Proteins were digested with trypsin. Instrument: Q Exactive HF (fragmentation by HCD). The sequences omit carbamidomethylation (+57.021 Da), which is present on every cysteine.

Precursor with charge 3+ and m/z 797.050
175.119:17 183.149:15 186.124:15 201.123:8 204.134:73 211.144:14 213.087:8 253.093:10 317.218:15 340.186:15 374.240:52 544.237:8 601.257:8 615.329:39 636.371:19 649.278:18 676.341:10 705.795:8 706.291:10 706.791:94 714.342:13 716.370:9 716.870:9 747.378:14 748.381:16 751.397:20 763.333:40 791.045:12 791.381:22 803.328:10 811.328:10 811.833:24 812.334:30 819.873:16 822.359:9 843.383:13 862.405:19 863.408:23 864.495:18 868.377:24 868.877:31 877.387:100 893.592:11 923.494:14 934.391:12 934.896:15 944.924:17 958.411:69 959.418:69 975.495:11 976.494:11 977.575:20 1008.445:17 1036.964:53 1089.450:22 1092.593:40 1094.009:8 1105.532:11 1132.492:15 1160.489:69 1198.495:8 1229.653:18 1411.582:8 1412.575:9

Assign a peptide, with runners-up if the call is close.
1. REEEGIEDMAHDLLDYVGIGK | 0.99

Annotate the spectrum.
ion	m/z
y(2) +GK	204.134
y(3) +I	317.218
y(4) +G	374.240
y(6) +YV	636.371
y(7) +D	751.397
y(9) +LL	977.575
y(10) +D	1092.593
y(11) +H	1229.653
y(11)++	615.329
y(13)++ +MA	716.370
b(4)	544.237
b(5) +G	601.257
b(6) +I	714.342
b(7) +E	843.383
b(8) +D	958.411
b(9) +M	1089.450
b(10) +A	1160.489
b(11)++ +H	649.278
b(12) +D	1412.575
b(12)++	706.791
b(13)++ +L	763.333
b(14)++ +L	819.873
b(15)++ +D	877.387
b(17)++ +YV	1008.445
b(18)++ +G	1036.964
y(2)-H2O	186.124
b(15)-H2O++	868.377
b(15)-NH3++	868.877
a(10)	1132.492
prec-H2O+++	791.045
prec-NH3+++	791.381
internal-HD	253.093
y(13)++ isotope	716.870
b(8) isotope	959.418
Probably co-isolated: EDAHDYRYFPDPDLMPLEIDASWVER, 4+, precursor 795.62. Ions: y(1) 175.119, y(5) 676.341, y(6) 747.378, y(7) 862.405, y(8) 975.495